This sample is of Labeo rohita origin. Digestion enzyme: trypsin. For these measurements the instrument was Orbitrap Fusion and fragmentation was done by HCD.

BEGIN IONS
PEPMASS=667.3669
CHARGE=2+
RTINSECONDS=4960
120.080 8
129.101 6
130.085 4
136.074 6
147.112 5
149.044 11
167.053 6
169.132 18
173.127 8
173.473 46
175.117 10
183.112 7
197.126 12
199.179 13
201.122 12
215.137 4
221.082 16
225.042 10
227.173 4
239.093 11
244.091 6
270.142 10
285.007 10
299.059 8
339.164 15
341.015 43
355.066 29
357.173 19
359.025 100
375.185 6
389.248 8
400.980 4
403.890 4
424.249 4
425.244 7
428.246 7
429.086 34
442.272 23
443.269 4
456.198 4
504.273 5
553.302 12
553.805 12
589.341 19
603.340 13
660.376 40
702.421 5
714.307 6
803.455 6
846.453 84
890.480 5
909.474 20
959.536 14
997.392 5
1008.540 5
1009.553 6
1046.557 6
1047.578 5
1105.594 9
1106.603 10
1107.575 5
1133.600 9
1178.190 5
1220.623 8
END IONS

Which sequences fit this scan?
LSSSIWAFPAVR, probability 0.99

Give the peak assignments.
120.080: imm. F, 173.127: a2, 175.117: y1, 183.112: b2-H2O, 201.122: b2, 270.142: b3-H2O, 357.173: b4-H2O, 375.185: b4, 425.244: y4-NH3, 442.272: y4, 589.341: y5, 660.376: y6, 846.453: y7, 959.536: y8, 1046.557: y9, 1133.600: y10, 1220.623: y11

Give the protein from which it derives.
Olfactomedin-4-like protein (ROHU_036769, A0A498MQW5), residues 32 to 43 (other genes whose proteins hold it: 1).

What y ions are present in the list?
y1, y4, y5, y6, y7, y8, y9, y10 and y11.

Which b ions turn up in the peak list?
b2 and b4.